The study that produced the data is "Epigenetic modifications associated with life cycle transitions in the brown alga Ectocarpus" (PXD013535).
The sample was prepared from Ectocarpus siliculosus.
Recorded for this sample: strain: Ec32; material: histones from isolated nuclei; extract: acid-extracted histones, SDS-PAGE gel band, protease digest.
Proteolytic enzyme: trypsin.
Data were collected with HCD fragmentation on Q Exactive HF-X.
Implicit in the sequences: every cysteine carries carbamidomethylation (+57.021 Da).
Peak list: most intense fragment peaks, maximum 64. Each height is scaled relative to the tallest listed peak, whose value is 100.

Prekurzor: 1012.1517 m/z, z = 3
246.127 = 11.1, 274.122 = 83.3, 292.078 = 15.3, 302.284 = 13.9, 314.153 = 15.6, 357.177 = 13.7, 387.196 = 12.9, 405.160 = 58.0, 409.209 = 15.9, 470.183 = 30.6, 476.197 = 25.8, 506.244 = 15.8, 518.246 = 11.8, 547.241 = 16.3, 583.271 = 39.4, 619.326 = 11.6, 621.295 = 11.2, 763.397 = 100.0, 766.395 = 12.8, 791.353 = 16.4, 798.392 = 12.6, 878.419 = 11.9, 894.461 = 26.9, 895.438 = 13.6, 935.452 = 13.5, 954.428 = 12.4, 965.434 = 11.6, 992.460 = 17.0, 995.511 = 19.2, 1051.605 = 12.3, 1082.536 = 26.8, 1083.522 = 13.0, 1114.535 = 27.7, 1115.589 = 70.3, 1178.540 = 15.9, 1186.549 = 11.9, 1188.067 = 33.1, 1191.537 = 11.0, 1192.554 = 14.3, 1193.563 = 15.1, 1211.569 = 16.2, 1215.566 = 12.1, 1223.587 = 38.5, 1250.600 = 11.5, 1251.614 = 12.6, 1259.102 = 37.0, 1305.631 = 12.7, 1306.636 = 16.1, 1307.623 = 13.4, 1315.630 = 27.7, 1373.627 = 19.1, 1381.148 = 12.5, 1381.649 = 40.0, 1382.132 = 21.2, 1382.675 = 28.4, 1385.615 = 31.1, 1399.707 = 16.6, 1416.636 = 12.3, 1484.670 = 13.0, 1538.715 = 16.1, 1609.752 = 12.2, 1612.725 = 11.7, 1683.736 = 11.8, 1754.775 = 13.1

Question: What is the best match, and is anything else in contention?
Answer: ICMLAAFGQITQHFTHWNDPSGIFDK
P(correct): 99%

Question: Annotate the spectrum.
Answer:
- 409.21: y(3)
- 763.40: y(7)
- 878.42: y(8)
- 1178.54: y(10)
- 1315.63: y(11)
- 1416.64: y(12)
- 965.43: y(16)(2+)
- 1114.54: y(19)(2+)
- 1188.07: y(20)(2+)
- 1223.59: y(21)(2+)
- 1259.10: y(22)(2+)
- 1381.15: y(24)(2+)
- 274.12: b(2)
- 405.16: b(3)
- 518.25: b(4)
- 992.46: b(9)
- 1683.74: y(14)-NH3
- 1250.60: y(22)-NH3(2+)
- 1306.64: y(23)-H2O(2+)
- 246.13: a(2)
- 292.08: int. CM
- 476.20: int. CMLA
- 1381.65: y(24)(2+) 13C

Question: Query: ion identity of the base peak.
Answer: The ion at m/z 763.397 is y(7), corresponding to the last 7 residues (PSGIFDK), charge 1+.

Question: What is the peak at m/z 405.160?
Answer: m/z 405.160 is identified as b(3), representing the first 3 residues (ICM), charge 1+.

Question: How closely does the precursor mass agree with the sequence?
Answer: Computed m/z 1012.1495, giving +2.2 ppm error.

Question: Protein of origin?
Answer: Light harvesting complex protein (LHCP5, D8LDI3), residues 102 to 127.